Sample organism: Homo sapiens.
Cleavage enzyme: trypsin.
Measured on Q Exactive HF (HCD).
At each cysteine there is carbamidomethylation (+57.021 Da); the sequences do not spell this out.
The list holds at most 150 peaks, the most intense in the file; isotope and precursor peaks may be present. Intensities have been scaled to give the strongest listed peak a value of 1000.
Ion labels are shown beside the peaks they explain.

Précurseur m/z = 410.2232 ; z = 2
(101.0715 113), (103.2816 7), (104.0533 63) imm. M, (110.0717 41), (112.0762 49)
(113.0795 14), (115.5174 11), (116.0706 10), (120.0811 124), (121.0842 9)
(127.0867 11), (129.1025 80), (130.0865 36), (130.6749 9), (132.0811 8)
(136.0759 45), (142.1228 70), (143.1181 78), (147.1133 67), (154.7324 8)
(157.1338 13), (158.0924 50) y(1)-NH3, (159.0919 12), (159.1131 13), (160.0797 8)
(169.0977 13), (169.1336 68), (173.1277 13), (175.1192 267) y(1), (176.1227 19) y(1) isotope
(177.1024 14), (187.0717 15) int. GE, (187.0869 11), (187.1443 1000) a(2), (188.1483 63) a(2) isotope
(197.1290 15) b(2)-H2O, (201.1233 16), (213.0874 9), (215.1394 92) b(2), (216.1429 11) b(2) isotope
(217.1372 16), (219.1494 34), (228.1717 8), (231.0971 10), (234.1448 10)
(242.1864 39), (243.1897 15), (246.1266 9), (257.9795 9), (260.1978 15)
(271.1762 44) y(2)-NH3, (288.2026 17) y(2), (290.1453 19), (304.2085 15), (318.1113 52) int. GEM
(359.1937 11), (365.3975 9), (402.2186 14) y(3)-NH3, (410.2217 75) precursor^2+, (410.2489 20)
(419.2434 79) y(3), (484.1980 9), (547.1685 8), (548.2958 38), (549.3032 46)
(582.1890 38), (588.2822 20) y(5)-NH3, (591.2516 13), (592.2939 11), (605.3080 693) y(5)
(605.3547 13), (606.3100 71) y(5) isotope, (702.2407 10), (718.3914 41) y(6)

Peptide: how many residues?
Peptide length = 7 residues.

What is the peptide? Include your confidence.
#1 TIGEMLR 0.98

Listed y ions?
y1, y2, y3, y5 and y6.

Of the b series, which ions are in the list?
b2.